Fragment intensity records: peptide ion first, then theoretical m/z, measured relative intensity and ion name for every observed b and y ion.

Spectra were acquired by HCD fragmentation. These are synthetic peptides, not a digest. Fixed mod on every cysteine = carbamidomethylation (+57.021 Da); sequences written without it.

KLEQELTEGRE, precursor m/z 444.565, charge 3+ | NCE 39
591.273[999] <y5>
361.183[989] <y3>
490.226[669] <y4>
628.330[250] <b5>
148.060[140] <y1>
242.186[140] <b2>
371.229[120] <b3>
499.287[120] <b4>
704.357[90] <y6>
304.162[30] <y2>
741.414[20] <b6>
296.140[10] <y5²⁺>

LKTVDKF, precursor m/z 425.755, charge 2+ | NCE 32
609.324[999] <y5>
409.208[617] <y3>
294.181[489] <y2>
166.086[425] <y1>
242.186[383] <b2>
737.419[330] <y6>
369.213[202] <y6²⁺>
508.277[191] <y4>
343.234[74] <b3>
557.329[64] <b5>
685.424[53] <b6>
442.302[32] <b4>

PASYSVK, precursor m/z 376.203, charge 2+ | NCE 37
147.113[999] <y1>
246.181[709] <y2>
169.097[450] <b2>
333.213[440] <y3>
256.129[370] <b3>
654.346[300] <y6>
496.277[160] <y4>
419.193[120] <b4>
506.225[30] <b5>

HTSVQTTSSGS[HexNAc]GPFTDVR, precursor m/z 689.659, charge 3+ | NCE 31
274.187[999] <y2>
239.114[639] <b2>
553.273[470] <b5>
914.932[340] <y16²⁺>
425.214[240] <b4>
755.368[230] <b7>
791.405[230] <y7>
654.321[220] <b6>
734.383[220] <y6>
175.119[90] <y1>
1138.537[90] <y9>
1225.570[90] <y10>
1312.602[90] <y11>
367.695[80] <y6²⁺>
326.146[70] <b3>
396.206[70] <y7²⁺>

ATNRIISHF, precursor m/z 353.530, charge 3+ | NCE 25
494.272[999] <y8²⁺>
443.748[619] <y7²⁺>
390.177[180] <y3>
166.086[130] <y1>
303.145[130] <y2>
173.092[100] <b2>
503.261[70] <y4>
443.236[60] <b4>
556.320[40] <b5>
386.727[30] <y6²⁺>
756.436[20] <b7>

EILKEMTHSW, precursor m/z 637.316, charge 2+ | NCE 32
292.129[999] <y2>
243.134[915] <b2>
918.414[873] <y7>
790.319[810] <y6>
205.097[799] <y1>
1031.498[610] <y8>
535.271[442] <b9²⁺>
429.188[400] <y3>
516.253[400] <y8²⁺>
661.276[368] <y5>
845.444[305] <b7>
459.711[273] <y7²⁺>
491.755[221] <b8²⁺>
530.236[210] <y4>
982.503[210] <b8>

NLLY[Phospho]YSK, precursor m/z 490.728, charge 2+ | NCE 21
753.322[999] <y5>
640.238[380] <y4>
228.134[370] <b2>
433.707[110] <y6²⁺>
341.218[100] <b3>
397.208[40] <y3>
377.165[30] <y5²⁺>
866.406[30] <y6>
147.113[20] <y1>
234.145[20] <y2>

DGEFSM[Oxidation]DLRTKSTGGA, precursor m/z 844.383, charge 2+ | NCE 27
786.870[999] <y15²⁺>
302.098[559] <b3>
693.838[529] <y13²⁺>
742.838[300] <b13²⁺>
890.505[300] <y9>
1296.589[300] <b11>
392.178[270] <y5>
758.359[240] <y14²⁺>
620.304[230] <y12²⁺>
771.349[210] <b14²⁺>
1239.600[210] <y12>
692.314[200] <b12²⁺>
777.421[200] <y8>
1005.532[200] <y10>
798.261[190] <b7>
799.859[180] <b15²⁺>
1152.568[160] <y11>
520.273[130] <y6>
621.320[130] <y7>
1067.446[130] <b9>
204.098[110] <y3>
173.056[90] <b2>
449.167[90] <b4>
536.199[90] <b5>
305.146[70] <y4>

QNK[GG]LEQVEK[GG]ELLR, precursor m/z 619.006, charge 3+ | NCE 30
901.510[999] <y6>
772.468[769] <y5>
530.330[719] <y4>
1000.579[390] <y7>
175.119[380] <y1>
401.287[310] <y3>
288.203[300] <y2>
500.793[270] <y7²⁺>
386.737[240] <y5²⁺>
451.259[160] <y6²⁺>
629.344[140] <y9²⁺>
806.954[140] <y11²⁺>
727.373[130] <b5>
685.886[120] <y10²⁺>
485.247[110] <b3>
863.976[100] <y12²⁺>
855.432[90] <b6>
1128.637[90] <y8>
428.220[70] <b6²⁺>
564.822[70] <y8²⁺>
1083.543[70] <b8>
243.109[60] <b2>
598.331[60] <b4>
364.190[50] <b5²⁺>
1257.680[30] <y9>

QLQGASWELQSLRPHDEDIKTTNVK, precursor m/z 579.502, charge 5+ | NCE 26
665.360[999] <y17³⁺>
708.375[961] <y18³⁺>
627.666[699] <y16³⁺>
402.253[425] <y7²⁺>
584.979[400] <y15³⁺>
770.401[200] <y19³⁺>
799.412[175] <y20³⁺>
562.320[150] <y5>
242.150[137] <b2>
876.966[137] <y15²⁺>
498.267[125] <b5>
900.421[112] <b8>
771.378[87] <b7>
524.288[75] <y9²⁺>
555.969[75] <y14³⁺>
370.208[62] <b3>
616.311[62] <b16³⁺>
690.414[62] <y6>
698.857[62] <y12²⁺>
147.113[50] <y1>
842.098[50] <y22³⁺>
940.995[50] <y16²⁺>
997.537[37] <y17²⁺>
345.711[25] <y6²⁺>
427.230[25] <b4>
581.801[25] <y10²⁺>
650.331[25] <y11²⁺>
776.908[25] <y13²⁺>
803.499[25] <y7>
823.091[25] <y21³⁺>
833.450[25] <y14²⁺>
246.181[12] <y2>
461.272[12] <y4>

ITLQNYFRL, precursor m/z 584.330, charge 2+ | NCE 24
477.264[999] <y7²⁺>
953.520[872] <y7>
840.436[856] <y6>
712.378[793] <y5>
215.139[745] <b2>
1054.568[396] <y8>
518.782[365] <b8²⁺>
435.271[285] <y3>
527.788[270] <y8²⁺>
598.335[238] <y4>
288.203[206] <y2>
456.282[190] <b4>
420.722[159] <y6²⁺>
570.325[111] <b5>
328.223[63] <b3>